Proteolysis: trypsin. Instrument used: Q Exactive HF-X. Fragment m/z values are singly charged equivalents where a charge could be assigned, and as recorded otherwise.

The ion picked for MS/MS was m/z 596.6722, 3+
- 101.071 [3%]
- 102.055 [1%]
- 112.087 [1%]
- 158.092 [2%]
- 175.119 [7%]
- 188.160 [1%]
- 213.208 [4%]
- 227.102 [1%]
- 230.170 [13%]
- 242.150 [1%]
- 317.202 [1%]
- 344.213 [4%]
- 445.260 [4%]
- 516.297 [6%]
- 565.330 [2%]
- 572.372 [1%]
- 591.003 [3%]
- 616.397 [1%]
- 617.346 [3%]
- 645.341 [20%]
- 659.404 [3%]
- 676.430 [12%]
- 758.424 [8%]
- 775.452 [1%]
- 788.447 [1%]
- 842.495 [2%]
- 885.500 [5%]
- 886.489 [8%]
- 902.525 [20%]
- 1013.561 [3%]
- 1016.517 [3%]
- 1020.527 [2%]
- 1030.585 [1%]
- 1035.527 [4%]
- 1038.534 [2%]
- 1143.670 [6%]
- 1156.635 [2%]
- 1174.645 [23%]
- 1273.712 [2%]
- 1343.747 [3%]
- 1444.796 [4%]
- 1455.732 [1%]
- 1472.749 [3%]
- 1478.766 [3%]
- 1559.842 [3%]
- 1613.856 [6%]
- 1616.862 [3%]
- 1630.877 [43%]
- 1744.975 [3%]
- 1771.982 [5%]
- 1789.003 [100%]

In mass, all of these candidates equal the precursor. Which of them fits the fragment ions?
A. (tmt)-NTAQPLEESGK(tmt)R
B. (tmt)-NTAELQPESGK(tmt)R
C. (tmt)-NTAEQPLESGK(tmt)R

The answer is B.

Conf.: 99%
Peak annotations: 101.071 imm. Q | 102.055 imm. E | 112.087 imm. R-NH3 | 158.092 y1-NH3 | 175.119 y1 | 230.170 whole tag | 344.213 b1 | 445.260 b2 | 516.297 b3 | 572.372 y3-NH3 | 617.346 a4 | 645.341 b4 | 659.404 y4-NH3 | 676.430 y4 | 758.424 b5 | 788.447 y5-NH3 | 885.500 y6-NH3 | 886.489 b6 | 902.525 y6 | 1013.561 y7-NH3 | 1030.585 y7 | 1143.670 y8 | 1343.747 y10 | 1444.796 y11